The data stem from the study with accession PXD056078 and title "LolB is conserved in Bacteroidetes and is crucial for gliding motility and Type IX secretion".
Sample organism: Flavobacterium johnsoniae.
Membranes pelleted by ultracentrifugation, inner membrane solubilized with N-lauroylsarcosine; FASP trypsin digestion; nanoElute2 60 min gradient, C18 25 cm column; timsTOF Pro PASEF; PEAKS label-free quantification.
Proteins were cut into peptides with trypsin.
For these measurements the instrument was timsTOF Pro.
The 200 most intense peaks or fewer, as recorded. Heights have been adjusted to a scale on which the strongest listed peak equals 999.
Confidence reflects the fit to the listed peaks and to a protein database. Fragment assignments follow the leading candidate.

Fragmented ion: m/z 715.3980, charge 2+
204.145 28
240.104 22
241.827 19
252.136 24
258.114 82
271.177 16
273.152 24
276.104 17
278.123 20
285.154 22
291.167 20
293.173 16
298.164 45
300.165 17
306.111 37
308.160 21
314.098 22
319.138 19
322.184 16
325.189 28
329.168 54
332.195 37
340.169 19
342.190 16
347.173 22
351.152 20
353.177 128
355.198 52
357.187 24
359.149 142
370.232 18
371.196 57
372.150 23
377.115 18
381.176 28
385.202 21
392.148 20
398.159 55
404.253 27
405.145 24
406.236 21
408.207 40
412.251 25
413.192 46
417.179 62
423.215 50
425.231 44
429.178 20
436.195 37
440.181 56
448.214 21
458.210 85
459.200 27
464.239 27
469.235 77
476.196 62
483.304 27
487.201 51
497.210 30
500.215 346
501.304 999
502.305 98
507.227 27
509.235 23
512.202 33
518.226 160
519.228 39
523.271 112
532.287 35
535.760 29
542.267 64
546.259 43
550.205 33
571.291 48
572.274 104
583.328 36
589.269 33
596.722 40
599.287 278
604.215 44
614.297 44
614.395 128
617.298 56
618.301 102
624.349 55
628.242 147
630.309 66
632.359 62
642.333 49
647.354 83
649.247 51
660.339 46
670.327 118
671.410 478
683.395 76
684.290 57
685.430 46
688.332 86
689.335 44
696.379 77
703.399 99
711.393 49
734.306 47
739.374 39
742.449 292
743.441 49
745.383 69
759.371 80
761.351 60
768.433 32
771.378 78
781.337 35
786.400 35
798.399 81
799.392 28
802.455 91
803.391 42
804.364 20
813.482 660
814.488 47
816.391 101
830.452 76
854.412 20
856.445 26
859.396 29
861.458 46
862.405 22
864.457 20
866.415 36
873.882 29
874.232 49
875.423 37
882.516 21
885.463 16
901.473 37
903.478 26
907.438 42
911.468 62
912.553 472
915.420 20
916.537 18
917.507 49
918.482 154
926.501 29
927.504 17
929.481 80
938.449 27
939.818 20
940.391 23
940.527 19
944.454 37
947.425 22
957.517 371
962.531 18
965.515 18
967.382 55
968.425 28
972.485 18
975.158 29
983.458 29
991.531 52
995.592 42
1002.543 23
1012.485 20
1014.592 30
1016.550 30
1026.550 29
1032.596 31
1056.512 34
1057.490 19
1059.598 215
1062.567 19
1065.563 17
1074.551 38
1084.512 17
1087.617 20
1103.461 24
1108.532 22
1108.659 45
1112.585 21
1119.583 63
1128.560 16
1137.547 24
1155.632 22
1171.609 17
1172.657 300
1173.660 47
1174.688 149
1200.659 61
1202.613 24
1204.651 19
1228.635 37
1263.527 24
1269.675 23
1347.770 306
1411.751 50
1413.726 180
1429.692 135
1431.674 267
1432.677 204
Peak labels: 291.17 [y3 +SGK], 404.25 [y4 +I], 501.30 [y5 +P], 614.40 [y6 +I], 671.41 [y7 +G], 742.45 [y8 +A], 813.48 [y9 +A], 912.55 [y10 +V], 1059.60 [y11 +M(ox)], 1172.66 [y12 +I], 258.11 [b2 +EQ], 371.20 [b3 +I], 518.23 [b4 +M(ox)], 617.30 [b5 +V], 688.33 [b6 +A], 759.37 [b7 +A], 816.39 [b8 +G], 929.48 [b9 +I], 1026.55 [b10 +P], 273.15 [y3-H2O], 995.59 [y11-CH4SO], 1155.63 [y12-NH3], 353.18 [b3-H2O], 500.22 [b4-H2O], 599.29 [b5-H2O], 670.33 [b6-H2O], 911.47 [b9-H2O], 962.53 [b10-CH4SO], 660.34 [a6], 683.40 [precursor-CH4SO 2+], 355.20 [int PISG], 502.31 [y5 13C], 519.23 [b4 13C], 689.34 [b6 13C], 814.49 [y9 13C], 1173.66 [y12 13C]
ID: EQIM(ox)VAAGIPISGK (probable, 90%)
Molecular formula: C62H108N16O20S
Theoretical neutral mass: 1428.7647 Da
Intensity explained: 43%
Bonds covered: 10 of 13
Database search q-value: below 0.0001
Measured neutral mass: 1428.781 Da